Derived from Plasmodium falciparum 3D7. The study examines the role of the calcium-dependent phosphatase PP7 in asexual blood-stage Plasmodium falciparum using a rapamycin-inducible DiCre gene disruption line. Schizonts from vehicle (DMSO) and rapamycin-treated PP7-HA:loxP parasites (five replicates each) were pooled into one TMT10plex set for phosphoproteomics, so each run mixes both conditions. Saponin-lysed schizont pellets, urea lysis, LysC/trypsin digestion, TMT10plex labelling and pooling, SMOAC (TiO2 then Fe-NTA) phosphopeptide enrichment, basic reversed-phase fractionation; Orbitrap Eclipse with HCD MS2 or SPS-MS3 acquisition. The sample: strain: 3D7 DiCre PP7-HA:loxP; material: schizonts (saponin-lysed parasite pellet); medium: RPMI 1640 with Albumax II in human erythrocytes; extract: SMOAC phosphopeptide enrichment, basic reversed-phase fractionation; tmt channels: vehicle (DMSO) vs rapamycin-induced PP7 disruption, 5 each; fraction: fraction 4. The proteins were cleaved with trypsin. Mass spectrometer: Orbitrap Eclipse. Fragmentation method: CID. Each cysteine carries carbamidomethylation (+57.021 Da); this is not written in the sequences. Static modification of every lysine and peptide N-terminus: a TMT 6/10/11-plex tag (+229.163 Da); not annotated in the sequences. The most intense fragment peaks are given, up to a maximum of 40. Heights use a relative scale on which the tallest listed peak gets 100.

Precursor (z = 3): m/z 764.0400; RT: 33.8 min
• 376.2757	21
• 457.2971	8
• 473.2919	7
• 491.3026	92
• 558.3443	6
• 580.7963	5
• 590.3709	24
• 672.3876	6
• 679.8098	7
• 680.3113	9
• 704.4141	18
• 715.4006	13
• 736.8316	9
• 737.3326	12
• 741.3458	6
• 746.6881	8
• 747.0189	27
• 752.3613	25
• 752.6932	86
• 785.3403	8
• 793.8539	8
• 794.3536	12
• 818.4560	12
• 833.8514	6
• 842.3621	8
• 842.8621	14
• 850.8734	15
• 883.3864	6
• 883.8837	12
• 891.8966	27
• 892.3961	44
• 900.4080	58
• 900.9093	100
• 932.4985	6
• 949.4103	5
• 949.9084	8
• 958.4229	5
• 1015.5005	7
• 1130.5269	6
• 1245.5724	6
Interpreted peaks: 376.28 (y1), 457.30 (b2), 473.29 (y2-H2O), 491.30 (y2), 558.34 (b3), 580.80 (y8²⁺), 590.37 (y3), 672.39 (b4), 704.41 (y4), 818.46 (y5), 932.50 (y6), 1015.50 (b7), 1130.53 (b8)
What it could be: {"NITNDNNDNNNNNVDK": "99%"}
Calculated mass: 2289.0987 Da
Precursor error: -0.2 ppm
Bond coverage: 11 of 15
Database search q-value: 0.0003
Protein match: histone acetyltransferase (PF3D7_0823300, Q8IB67)
Taxon: Plasmodium falciparum
Observed mass: 2289.098 Da